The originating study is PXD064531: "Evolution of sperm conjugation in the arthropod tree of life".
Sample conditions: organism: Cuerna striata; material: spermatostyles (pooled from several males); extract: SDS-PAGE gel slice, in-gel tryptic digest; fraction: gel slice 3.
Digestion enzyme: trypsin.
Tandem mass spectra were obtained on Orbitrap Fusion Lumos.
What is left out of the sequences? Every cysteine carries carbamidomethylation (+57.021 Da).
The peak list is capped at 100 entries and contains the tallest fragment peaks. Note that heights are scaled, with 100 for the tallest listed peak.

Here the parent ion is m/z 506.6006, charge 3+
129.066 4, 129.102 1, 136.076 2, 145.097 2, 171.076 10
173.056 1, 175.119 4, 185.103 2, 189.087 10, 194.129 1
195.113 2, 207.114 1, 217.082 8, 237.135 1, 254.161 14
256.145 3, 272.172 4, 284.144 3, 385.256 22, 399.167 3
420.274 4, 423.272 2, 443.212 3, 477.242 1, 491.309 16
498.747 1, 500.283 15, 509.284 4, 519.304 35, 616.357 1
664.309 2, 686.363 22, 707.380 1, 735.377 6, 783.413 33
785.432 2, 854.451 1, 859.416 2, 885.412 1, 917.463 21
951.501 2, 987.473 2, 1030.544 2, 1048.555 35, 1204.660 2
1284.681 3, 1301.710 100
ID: unknown